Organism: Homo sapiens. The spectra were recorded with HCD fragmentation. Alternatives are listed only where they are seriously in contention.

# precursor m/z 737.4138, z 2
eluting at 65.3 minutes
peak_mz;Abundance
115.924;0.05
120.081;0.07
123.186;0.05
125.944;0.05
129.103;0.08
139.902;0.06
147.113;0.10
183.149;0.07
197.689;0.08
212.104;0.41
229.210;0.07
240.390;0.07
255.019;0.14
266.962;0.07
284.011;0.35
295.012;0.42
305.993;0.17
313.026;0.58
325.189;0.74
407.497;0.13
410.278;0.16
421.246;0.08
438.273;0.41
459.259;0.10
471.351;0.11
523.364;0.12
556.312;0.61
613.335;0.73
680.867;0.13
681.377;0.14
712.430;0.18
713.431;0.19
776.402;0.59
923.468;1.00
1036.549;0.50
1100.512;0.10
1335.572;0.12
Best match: LPNLLFYGPPGTGK [99%]
Precursor mass error: +7.0 ppm
Explained intensity: 64%
Backbone bonds with an ion: 9 of 13
From protein: Replication factor C subunit 4 (RFC4, P35249)
Position in protein: 71-84
Species: Homo sapiens
Order not shown by the fragments: P2-N3, P10-G13
Peak labels: 120.08 immonium F, 129.10 y1-H2O, 147.11 y1, 183.15 a2, 212.10 internal PN, 325.19 b3, 410.28 a4, 421.25 b4-NH3, 438.27 b4, 459.26 y5, 556.31 y6, 613.34 y7, 680.87 y13 2+, 776.40 y8, 923.47 y9, 1036.55 y10